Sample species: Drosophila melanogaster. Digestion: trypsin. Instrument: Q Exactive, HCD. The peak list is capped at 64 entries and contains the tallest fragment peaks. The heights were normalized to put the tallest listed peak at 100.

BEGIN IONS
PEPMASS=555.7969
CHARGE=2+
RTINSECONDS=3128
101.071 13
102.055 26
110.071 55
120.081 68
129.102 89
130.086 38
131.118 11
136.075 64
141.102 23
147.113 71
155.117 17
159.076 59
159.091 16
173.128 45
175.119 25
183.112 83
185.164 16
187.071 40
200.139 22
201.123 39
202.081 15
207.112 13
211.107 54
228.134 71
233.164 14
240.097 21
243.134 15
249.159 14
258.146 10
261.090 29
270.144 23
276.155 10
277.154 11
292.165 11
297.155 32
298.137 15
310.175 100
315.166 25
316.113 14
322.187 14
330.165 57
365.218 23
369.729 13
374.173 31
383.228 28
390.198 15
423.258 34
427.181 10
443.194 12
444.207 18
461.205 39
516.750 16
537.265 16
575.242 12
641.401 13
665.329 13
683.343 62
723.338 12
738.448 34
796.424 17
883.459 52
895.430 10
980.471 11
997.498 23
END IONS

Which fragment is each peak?
y1 +K 147.11 | y2 +Y 310.18 | y3 +I 423.26 | y5 +EM 683.34 | y6 +I 796.42 | y7 +S 883.46 | y8 +N 997.50 | b2 +LN 228.13 | b3 +S 315.17 | y1-18 129.10 | y1-17 130.09 | y2-18 292.17 | y5-18 665.33 | y8-17 980.47 | b2-17 211.11 | b3-18 297.16 | b3-17 298.14 | a2 200.14 | internal SIE 330.17 | internal IEM 374.17 | internal NSIE 444.21 | internal SIEM 461.21 | Imm-E 102.06 | Imm-Y 136.08

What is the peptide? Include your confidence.
- LNSIEMIYK: 99%

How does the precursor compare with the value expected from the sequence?
We calculate m/z 555.7968, so the error is +0.1 ppm.